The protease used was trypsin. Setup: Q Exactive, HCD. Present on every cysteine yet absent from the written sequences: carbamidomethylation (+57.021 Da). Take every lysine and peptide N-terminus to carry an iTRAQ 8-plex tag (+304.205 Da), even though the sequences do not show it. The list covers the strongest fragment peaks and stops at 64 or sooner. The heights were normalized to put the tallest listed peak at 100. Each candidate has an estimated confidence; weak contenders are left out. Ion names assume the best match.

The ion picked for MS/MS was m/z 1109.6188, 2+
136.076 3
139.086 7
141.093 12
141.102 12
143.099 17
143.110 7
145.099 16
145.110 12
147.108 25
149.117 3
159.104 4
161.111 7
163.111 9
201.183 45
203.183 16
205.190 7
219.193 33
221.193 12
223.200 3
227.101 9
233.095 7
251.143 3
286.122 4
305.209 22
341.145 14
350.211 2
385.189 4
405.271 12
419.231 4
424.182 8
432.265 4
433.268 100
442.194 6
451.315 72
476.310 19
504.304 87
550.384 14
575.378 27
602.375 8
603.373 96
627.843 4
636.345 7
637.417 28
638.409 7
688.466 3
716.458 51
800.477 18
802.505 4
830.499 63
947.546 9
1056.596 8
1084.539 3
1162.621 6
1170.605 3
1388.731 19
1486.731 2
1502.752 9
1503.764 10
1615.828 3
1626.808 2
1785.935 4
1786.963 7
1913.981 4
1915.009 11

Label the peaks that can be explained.
* 451.315 = y1
* 550.384 = y2
* 637.417 = y3
* 800.477 = y4
* 947.546 = y5
* 1162.621 = y7
* 1388.731 = y9
* 1502.752 = y10
* 433.268 = b1
* 504.304 = b2
* 603.373 = b3
* 716.458 = b4
* 830.499 = b5
* 1056.596 = b7
* 405.271 = a1
* 476.310 = a2
* 575.378 = a3
* 688.466 = a4
* 802.505 = a5
* 227.101 = int(PE)
* 341.145 = int(NPE)
* 442.194 = int(PENT)
* 136.076 = imm(Y)
* 305.209 = intact tag
* 1503.764 = y10 iso1

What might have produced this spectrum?
#1 QAVINPENTFYSVK (near certain, 99%)